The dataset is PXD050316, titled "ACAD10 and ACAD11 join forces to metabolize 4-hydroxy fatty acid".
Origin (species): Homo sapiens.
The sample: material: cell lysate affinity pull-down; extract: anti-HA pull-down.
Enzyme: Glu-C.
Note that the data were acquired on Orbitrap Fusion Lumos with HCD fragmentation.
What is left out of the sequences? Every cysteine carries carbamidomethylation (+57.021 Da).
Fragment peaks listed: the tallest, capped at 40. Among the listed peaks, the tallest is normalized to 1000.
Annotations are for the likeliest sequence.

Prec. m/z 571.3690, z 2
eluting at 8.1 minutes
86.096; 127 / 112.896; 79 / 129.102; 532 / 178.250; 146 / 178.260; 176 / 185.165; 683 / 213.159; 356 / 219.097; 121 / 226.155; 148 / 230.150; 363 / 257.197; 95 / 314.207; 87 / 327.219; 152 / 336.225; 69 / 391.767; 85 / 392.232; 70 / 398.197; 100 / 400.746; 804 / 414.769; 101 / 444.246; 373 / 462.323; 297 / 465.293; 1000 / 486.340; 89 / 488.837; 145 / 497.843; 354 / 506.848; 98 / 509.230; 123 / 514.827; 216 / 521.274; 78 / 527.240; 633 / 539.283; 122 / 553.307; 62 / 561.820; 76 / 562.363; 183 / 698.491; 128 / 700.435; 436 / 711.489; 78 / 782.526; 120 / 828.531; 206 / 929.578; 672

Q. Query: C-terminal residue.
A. E = glutamate.

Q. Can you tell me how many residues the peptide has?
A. 10 amino acid residues.

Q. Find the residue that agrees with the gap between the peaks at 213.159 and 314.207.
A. Here the gap is 101.048, a match for threonine (T) with its residue mass of 101.048.

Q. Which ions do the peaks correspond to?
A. 86.096 = imm. L/I; 185.165 = a2; 213.159 = b2; 219.097 = y2; 226.155 = internal-KP; 230.150 = internal-TK; 257.197 = internal-KK; 314.207 = b3; 414.769 = y7++; 444.246 = y4; 462.323 = b8++; 465.293 = y8++; 486.340 = internal-TKKK; 488.837 = b9-H2O++; 497.843 = b9++; 514.827 = y9++; 562.363 = precursor-H2O++; 698.491 = b6; 700.435 = y6; 828.531 = y7; 929.578 = y8

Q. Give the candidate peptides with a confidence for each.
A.
* LVTKKKPKAE, probability 99%

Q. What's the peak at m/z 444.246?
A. m/z 444.246 is assigned as y4, that is, the last 4 residues (PKAE), charge 1+.

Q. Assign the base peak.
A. Ion: y8++. m/z: 465.293. Corresponds to the last 8 residues (TKKKPKAE), charge 2+.

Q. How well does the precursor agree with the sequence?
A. Error +0.4 ppm vs. calculated m/z 571.3688.

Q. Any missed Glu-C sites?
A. None were missed.